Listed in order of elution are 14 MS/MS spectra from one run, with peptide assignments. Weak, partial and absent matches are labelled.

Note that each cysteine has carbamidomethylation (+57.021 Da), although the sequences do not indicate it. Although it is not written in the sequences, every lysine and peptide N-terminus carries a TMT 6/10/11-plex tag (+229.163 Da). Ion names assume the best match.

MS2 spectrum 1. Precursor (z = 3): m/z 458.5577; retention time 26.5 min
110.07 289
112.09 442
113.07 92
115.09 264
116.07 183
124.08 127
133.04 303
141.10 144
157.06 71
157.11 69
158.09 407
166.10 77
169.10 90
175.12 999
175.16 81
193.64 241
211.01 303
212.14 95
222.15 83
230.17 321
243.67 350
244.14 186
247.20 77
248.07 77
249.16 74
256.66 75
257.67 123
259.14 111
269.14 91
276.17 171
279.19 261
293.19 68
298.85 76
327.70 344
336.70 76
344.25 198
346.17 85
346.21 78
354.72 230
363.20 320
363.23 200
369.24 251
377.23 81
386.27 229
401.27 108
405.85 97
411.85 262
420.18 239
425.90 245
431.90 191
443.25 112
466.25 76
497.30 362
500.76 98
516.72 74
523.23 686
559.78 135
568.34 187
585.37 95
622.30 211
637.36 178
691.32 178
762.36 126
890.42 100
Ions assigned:
y1	175.12
y2	276.17
y3	363.20
y4	523.23
y5	622.30
b1	386.27
b1 2+	193.64
b2 2+	257.67
b3	585.37
b3 2+	293.19
y1-H2O	157.11
y1-NH3	158.09
y2-NH3	259.14
y3-NH3	346.17
y6-H3PO4	691.32
y7-H3PO4	762.36
y8-H3PO4	890.42
b2-NH3	497.30
b2-NH3 2+	249.16
b3-NH3	568.34
b4-H3PO4 2+	327.70
b5-H3PO4 2+	377.23
b7-H3PO4 2+	500.76
precursor-H3PO4 3+	425.90
internal CS	248.07
immonium R-NH3	112.09
immonium C(cam)	133.04
intact tag	230.17
Sequence: RQAS(+79.97)VCSTR, 0.99

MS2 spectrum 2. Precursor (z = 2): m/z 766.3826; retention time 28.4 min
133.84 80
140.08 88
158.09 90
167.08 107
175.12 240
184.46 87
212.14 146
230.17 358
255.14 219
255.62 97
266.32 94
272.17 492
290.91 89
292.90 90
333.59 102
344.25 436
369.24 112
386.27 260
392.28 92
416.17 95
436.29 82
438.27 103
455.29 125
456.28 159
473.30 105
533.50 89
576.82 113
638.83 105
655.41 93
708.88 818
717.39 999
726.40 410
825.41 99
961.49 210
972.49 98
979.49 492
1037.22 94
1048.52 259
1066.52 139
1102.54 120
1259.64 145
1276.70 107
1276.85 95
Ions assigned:
y1	175.12
y2	272.17
y8	825.41
y10	979.49
b1	386.27
y1-NH3	158.09
y2-NH3	255.14
y10-H2O	961.49
y11-H3PO4	1048.52
b2-H3PO4	455.29
precursor-H3PO4 2+	717.39
intact tag	230.17
Sequence: RS(+79.97)PGPGPSQSPR, 0.70; alternatively RSPGPGPSQS(+79.97)PR, 0.20

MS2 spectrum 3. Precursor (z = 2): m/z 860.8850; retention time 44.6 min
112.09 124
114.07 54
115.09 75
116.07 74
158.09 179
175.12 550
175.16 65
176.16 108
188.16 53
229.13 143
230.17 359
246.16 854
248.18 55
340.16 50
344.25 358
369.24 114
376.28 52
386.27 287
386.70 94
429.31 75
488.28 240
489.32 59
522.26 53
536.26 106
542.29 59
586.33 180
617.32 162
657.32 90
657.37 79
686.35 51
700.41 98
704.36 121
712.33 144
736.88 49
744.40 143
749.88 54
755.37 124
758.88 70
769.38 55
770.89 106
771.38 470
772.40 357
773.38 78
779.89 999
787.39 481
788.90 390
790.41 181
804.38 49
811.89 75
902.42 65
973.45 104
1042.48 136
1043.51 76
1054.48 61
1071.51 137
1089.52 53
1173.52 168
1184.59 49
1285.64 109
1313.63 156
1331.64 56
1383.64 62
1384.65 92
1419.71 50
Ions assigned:
y1	175.12
y2	246.16
y4	488.28
y5	617.32
y6	704.36
b1	386.27
y1-NH3	158.09
y2-NH3	229.13
y6-H2O	686.35
y7-CH4SO	787.39
y8-CH4SO	902.42
y9-CH4SO	973.45
b3-H3PO4	586.33
b4-H3PO4	657.37
b5-H3PO4	772.40
a2	489.32
precursor-H3PO4 2+	811.89
immonium R-NH3	112.09
intact tag	230.17
Sequence: RMS(+79.97)ADM(+15.99)SEIEAR, 0.75; alternatively RMSADM(+15.99)S(+79.97)EIEAR, 0.25

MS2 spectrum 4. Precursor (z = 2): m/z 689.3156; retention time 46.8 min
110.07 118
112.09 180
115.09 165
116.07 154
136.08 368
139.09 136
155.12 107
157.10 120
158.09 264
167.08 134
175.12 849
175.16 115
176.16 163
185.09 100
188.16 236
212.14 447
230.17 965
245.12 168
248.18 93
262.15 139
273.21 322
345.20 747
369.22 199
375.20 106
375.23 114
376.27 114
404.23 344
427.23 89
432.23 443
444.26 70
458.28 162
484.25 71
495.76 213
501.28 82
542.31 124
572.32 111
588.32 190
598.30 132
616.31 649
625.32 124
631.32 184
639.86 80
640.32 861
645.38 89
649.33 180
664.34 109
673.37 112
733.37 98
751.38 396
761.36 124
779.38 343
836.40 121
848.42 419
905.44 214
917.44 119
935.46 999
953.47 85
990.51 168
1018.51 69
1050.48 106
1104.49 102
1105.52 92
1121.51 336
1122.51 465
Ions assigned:
y1	175.12
y2	262.15
y3	375.23
b1	345.20
b2	432.23
b4	616.31
b5	779.38
b6	836.40
y1-NH3	158.09
y2-NH3	245.12
y4-H3PO4	444.26
y5-H3PO4	501.28
y6-H3PO4	664.34
y7-H3PO4	751.38
y8-H3PO4	848.42
y9-H3PO4	935.46
b4-H2O	598.30
b5-H2O	761.36
b8-H3PO4	1018.51
a2	404.23
a4	588.32
precursor-H3PO4 2+	640.32
internal SP-CO	157.10
internal SP-H2O	167.08
internal SP	185.09
immonium R-NH3	112.09
immonium Y	136.08
intact tag	230.17
Sequence: DSPSYGS(+79.97)LSR, 0.99

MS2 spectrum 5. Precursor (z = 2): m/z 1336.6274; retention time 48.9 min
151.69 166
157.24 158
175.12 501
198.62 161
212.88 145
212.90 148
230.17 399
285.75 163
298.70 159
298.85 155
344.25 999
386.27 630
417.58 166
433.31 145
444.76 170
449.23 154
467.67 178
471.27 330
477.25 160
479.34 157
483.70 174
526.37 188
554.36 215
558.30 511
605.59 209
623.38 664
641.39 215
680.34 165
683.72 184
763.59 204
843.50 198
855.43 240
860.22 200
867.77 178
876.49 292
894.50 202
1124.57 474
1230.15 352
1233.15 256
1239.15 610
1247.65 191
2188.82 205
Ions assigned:
y1	175.12
y4	471.27
y5	558.30
y8	855.43
b1	386.27
b3	554.36
b4	641.39
b4-H2O	623.38
b7-H3PO4	894.50
a3	526.37
internal PEHL	477.25
intact tag	230.17
Sequence: RPASPSS(+79.97)PEHLPAT(+79.97)PAESPAQR, 0.50; alternatively RPASPS(+79.97)S(+79.97)PEHLPATPAESPAQR, 0.20; alternatively RPASPS(+79.97)SPEHLPAT(+79.97)PAESPAQR, 0.10

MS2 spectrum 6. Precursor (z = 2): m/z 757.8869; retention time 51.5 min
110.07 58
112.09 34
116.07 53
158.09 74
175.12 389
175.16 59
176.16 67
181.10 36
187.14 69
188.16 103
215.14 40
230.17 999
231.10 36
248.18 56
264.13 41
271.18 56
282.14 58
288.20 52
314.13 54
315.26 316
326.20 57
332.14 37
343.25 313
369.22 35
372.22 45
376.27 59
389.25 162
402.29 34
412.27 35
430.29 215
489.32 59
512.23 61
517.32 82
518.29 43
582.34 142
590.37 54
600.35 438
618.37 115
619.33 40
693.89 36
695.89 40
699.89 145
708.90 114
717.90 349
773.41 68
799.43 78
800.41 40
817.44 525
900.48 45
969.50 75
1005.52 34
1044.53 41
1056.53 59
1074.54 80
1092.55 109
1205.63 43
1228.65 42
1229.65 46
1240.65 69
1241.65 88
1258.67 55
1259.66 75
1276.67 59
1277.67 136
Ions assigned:
y1	175.12
y2	288.20
y3	389.25
y4	518.29
y5	619.33
y7	817.44
b1	343.25
b2	430.29
b3	517.32
y1-NH3	158.09
y2-NH3	271.18
y3-NH3	372.22
y7-H2O	799.43
y7-NH3	800.41
y8-H3PO4	900.48
y10-H3PO4	1074.54
b2-H2O	412.27
b4-H3PO4	600.35
a1	315.26
a2	402.29
a3	489.32
precursor-H3PO4 2+	708.90
internal TI-CO	187.14
internal TI	215.14
internal TE	231.10
internal TTE-H2O	314.13
internal TTE	332.14
immonium R-NH3	112.09
intact tag	230.17
Sequence: ISST(+79.97)PTTETIR, 0.99

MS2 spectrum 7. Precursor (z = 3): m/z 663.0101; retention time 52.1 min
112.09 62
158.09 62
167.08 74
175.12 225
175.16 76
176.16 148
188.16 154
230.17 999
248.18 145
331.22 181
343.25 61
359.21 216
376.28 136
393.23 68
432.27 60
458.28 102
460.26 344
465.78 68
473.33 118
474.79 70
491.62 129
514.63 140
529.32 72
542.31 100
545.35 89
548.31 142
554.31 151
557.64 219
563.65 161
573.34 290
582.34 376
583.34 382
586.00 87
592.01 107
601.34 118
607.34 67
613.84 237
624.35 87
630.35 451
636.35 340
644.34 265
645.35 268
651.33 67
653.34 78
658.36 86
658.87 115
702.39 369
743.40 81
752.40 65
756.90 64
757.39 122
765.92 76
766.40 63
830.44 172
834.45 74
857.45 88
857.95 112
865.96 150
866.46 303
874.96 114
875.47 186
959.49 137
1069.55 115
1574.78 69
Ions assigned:
b1	359.21
b2	460.26
b3	573.34
b4	702.39
b5	830.44
b6	959.49
b7 2+	658.87
y6-H3PO4 2+	465.78
y11-H3PO4 2+	765.92
a1	331.22
a2	432.27
a3	545.35
precursor-H3PO4 3+	630.35
immonium R-NH3	112.09
intact tag	230.17
Sequence: ETIEQEKRS(+79.97)EIS, 0.75; alternatively ETIEQEKRSEIS(+79.97), 0.25

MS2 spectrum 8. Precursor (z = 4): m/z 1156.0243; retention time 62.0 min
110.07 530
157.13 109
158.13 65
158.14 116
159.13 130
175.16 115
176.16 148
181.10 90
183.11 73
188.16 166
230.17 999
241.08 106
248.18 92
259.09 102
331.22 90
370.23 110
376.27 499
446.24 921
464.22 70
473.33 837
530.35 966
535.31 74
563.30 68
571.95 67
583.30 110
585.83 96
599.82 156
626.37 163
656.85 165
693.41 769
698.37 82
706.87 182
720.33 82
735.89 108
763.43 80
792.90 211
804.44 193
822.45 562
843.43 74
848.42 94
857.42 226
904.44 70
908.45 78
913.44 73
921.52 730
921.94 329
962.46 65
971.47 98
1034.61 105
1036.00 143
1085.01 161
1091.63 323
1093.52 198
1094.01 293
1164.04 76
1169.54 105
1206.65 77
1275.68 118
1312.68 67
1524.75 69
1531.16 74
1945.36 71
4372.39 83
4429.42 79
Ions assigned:
y1	376.27
y2	473.33
y3	530.35
y4	693.41
y5	822.45
y6	921.52
y7	1034.61
y8	1091.63
y9	1206.65
b1	331.22
b2	446.24
b3	583.30
b5 2+	535.31
b6 2+	599.82
b7	1312.68
b7 2+	656.85
b9 2+	735.89
b10 2+	792.90
b11 2+	857.42
b11 3+	571.95
b12 2+	921.94
b13 2+	971.47
b14 2+	1036.00
b15 2+	1093.52
y5-H2O	804.44
y10-H3PO4	1275.68
y11-H3PO4 2+	706.87
y19-H3PO4 2+	1169.54
b8-H2O 2+	698.37
b11-H2O 2+	848.42
b12-NH3 2+	913.44
b15-NH3 2+	1085.01
b17-NH3 2+	1164.04
internal EE-H2O	241.08
internal EE	259.09
immonium H	110.07
intact tag	230.17
b15 2+ iso1	1094.01
Sequence: TDHKEENTGNEEVEDGTEETLS(+79.97)QHS(+79.97)DGIVEYGPK, 0.35; alternatively TDHKEENTGNEEVEDGT(+79.97)EETLSQHS(+79.97)DGIVEYGPK, 0.30; alternatively TDHKEENTGNEEVEDGTEET(+79.97)LSQHS(+79.97)DGIVEYGPK, 0.30

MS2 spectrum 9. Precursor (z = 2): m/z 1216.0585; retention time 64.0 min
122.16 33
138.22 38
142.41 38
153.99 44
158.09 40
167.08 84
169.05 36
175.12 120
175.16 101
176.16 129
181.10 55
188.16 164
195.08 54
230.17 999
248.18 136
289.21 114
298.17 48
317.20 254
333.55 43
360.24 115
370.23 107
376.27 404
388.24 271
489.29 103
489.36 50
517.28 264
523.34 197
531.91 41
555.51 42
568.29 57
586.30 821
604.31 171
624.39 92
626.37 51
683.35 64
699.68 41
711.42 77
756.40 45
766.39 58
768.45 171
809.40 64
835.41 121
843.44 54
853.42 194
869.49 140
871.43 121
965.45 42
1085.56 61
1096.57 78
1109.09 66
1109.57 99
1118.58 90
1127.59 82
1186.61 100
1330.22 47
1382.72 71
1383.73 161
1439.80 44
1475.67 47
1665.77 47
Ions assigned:
y1	376.27
y2	523.34
y3	624.39
y4	711.42
y5	768.45
y6	869.49
y8	1085.56
y9	1186.61
b1	317.20
b2	388.24
b3	517.28
b4	604.31
b2-H2O	370.23
b4-H2O	586.30
b5-H2O	683.35
a1	289.21
a2	360.24
a3	489.29
internal PVT	298.17
intact tag	230.17
Sequence: SAESPT(+79.97)S(+79.97)PVTSETGSTFK, 0.65; alternatively SAES(+79.97)PTS(+79.97)PVTSETGSTFK, 0.15; alternatively SAESPTS(+79.97)PVT(+79.97)SETGSTFK, 0.10

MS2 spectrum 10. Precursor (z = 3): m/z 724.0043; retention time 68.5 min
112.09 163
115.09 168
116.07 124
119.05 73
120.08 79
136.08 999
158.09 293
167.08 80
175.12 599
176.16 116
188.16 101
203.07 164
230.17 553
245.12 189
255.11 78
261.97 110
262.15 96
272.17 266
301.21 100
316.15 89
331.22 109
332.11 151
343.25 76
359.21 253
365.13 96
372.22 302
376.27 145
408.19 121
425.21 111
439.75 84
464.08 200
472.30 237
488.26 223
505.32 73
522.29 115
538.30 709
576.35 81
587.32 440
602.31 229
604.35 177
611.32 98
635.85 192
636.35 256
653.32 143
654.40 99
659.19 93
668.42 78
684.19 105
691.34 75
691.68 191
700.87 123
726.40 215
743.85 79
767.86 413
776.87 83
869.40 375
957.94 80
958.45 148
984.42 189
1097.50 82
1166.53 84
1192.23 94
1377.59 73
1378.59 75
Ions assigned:
y1	175.12
y2	262.15
y3	425.21
y4	538.30
y5	653.32
y7	869.40
y8	984.42
y9	1097.50
b1	359.21
b2	472.30
b3	587.32
b4 2+	372.22
y1-NH3	158.09
y2-NH3	245.12
y3-NH3	408.19
y10-H3PO4	1166.53
b4-NH3	726.40
b6-H3PO4 2+	488.26
b8-H3PO4 2+	602.31
b11-H3PO4 2+	767.86
a1	331.22
precursor-H3PO4 3+	691.34
internal DS	203.07
internal LDS	316.15
internal DSE	332.11
immonium R-NH3	112.09
immonium Y	136.08
intact tag	230.17
Sequence: ELDRYS(+79.97)LDSEDLYSR, 0.99

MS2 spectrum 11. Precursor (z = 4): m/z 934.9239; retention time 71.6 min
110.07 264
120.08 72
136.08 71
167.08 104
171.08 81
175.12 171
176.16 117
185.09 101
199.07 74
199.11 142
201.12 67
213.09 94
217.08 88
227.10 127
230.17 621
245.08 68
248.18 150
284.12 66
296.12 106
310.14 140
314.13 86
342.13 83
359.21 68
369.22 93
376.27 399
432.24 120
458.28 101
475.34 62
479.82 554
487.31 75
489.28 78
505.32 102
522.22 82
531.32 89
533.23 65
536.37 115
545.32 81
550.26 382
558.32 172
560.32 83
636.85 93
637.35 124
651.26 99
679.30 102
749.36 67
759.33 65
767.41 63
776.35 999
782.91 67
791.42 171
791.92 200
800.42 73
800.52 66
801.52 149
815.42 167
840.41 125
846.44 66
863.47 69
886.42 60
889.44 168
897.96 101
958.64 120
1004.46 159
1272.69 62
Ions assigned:
y1	175.12
y6	550.26
y7	679.30
y8	776.35
y9	889.44
y10	1004.46
b3	558.32
y6-NH3	533.23
y8-NH3	759.33
b6-H3PO4	863.47
b6-H3PO4 2+	432.24
b8-H3PO4 2+	545.32
b13-H3PO4 2+	840.41
internal PEG	284.12
internal EPS-H2O	296.12
internal PPD	310.14
internal EPS	314.13
internal PDE	342.13
internal PPDPD	522.22
internal PPDPDE	651.26
immonium H	110.07
intact tag	230.17
Sequence: RGDVHS(+79.97)LLS(+79.97)NPPDPDEPSESTLDIPEGGSSSR, 0.65; alternatively RGDVHS(+79.97)LLSNPPDPDEPS(+79.97)ESTLDIPEGGSSSR, 0.10; alternatively RGDVHS(+79.97)LLSNPPDPDEPSES(+79.97)TLDIPEGGSSSR, 0.10; alternatively RGDVHS(+79.97)LLSNPPDPDEPSEST(+79.97)LDIPEGGSSSR, 0.05

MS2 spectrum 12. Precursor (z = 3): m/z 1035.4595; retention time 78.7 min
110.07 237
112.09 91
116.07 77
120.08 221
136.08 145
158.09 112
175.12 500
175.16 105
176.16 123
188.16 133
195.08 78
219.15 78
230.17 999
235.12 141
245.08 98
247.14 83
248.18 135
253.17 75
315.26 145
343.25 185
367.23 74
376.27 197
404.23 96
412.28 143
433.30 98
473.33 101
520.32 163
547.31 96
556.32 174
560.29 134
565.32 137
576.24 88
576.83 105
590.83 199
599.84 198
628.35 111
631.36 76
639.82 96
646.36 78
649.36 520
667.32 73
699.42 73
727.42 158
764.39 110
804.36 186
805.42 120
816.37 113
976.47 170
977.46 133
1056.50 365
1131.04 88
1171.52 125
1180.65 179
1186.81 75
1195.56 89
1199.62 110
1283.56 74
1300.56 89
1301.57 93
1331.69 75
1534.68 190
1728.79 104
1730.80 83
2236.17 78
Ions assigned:
y1	175.12
y4	520.32
y5	649.36
y6	764.39
y8	1056.50
y9	1171.52
y10	1300.56
y12	1534.68
y13 2+	816.37
y14	1728.79
b1	343.25
y1-NH3	158.09
y3-NH3	404.23
y5-H2O	631.36
b2-H3PO4	412.28
b4-H3PO4	628.35
b5-H3PO4	727.42
b8-H3PO4 2+	556.32
b9-H3PO4 2+	639.82
a1	315.26
internal VF-CO	219.15
internal PH	235.12
internal ED	245.08
internal VF	247.14
internal PPHED	576.24
immonium H	110.07
immonium R-NH3	112.09
immonium F	120.08
immonium Y	136.08
intact tag	230.17
y10 iso1	1301.57
Sequence: IS(+79.97)ESVLRDS(+79.97)PPPHEDYEDEVFVR, 0.75; alternatively ISES(+79.97)VLRDS(+79.97)PPPHEDYEDEVFVR, 0.10

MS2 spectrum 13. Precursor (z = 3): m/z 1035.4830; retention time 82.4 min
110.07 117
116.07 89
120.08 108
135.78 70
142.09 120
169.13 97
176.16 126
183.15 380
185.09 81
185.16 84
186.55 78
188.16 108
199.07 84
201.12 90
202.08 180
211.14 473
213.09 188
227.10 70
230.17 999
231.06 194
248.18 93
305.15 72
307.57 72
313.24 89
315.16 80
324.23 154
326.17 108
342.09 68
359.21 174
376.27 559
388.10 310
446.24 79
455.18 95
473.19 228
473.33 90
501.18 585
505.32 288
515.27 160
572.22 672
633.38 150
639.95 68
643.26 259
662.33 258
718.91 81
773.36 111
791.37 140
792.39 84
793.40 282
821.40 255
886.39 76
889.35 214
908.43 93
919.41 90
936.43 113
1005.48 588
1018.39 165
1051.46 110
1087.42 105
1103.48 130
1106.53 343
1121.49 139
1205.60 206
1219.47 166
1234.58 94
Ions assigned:
y1	376.27
y2	505.32
y3	633.38
y4	793.40
y5	908.43
y6	1005.48
y7	1106.53
y8	1205.60
b1	359.21
b2	446.24
b5	889.35
b6	1018.39
b8	1219.47
b3-H3PO4	515.27
b4-H3PO4	662.33
b5-H3PO4	791.37
b7-H2O	1087.42
b8-H3PO4	1121.49
b9-H3PO4	1234.58
internal SNI	315.16
internal PLI	324.23
internal DPL	326.17
immonium F	120.08
intact tag	230.17
Sequence: ESS(+79.97)FEESNIEDPLIVTPDCQEK, 0.95

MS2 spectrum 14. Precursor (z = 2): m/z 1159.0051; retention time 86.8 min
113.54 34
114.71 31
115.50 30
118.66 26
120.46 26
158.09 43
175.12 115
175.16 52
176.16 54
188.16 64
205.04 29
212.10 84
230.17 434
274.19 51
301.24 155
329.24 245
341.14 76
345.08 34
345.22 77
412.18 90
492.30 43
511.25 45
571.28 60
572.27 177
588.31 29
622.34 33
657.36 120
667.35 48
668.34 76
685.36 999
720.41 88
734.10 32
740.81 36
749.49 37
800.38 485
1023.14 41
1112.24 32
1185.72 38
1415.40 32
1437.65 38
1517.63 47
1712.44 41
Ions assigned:
y1	175.12
y2	274.19
y3	345.22
y5	588.31
y6	685.36
b1	329.24
b2	492.30
b4	720.41
b9	1517.63
y1-NH3	158.09
y5-NH3	571.28
y6-H2O	667.35
y6-NH3	668.34
a1	301.24
internal PN	212.10
internal PNE	341.14
internal PNEA	412.18
internal PNEAV	511.25
intact tag	230.17
Sequence: VYIDPFT(+79.97)Y(+79.97)EDPNEAVR, 0.45; alternatively VY(+79.97)IDPFT(+79.97)YEDPNEAVR, 0.35; alternatively VY(+79.97)IDPFTY(+79.97)EDPNEAVR, 0.20

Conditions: Species of origin: Homo sapiens. Sample details: strain: KKU-213; material: biliary tract cancer cells; extract: IMAC phosphopeptide enrichment. enzyme=trypsin. The experiment used Q Exactive as its mass spectrometer.